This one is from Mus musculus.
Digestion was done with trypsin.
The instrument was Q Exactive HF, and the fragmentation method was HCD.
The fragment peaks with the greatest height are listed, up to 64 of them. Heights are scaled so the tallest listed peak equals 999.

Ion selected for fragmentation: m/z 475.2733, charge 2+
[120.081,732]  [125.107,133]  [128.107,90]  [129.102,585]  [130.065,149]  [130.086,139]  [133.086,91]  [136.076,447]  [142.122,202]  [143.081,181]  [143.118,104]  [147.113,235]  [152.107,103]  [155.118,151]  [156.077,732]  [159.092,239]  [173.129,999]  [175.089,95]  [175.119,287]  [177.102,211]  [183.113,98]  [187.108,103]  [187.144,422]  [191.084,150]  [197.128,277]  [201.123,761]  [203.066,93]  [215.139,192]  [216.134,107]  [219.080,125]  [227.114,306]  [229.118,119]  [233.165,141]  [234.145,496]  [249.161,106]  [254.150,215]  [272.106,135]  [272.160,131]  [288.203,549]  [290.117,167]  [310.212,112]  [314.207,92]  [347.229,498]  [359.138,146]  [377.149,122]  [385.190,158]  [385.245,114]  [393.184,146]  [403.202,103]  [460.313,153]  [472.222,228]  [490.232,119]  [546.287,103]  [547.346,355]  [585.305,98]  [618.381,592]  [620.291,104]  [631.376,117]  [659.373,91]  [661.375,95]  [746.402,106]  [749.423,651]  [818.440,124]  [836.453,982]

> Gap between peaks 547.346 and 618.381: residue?
Difference 71.035, in line with alanine (A) (residue mass 71.037).

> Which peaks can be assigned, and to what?
y1 +K 147.113
y2 +S 234.145
y3 +L 347.229
y4 +L 460.313
y5 +S 547.346
y6 +A 618.381
y7 +M 749.423
y8 +S 836.453
b2 +IS 201.123
b4 +MA 403.202
b5 +S 490.232
y1-H2O 129.102
y1-NH3 130.086
y2-H2O 216.134
y8-H2O 818.440
b2-H2O 183.113
b4-H2O 385.190
b5-H2O 472.222
b6-H2O 585.305
a2 173.129
int. SM-CO 191.084
int. SM 219.080
int. ASL-H2O 254.150
int. SMA-H2O 272.106
int. ASL 272.160
int. SMA 290.117
int. SLL 314.207
int. SMAS 377.149
int. ASLL 385.245

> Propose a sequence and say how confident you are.
ISMASLLSK [99%]

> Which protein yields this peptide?
Solute carrier family 12 member 1 (Slc12a1, P55014), residues 953 to 961.

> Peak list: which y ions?
y1, y2, y3, y4, y5, y6, y7 and y8.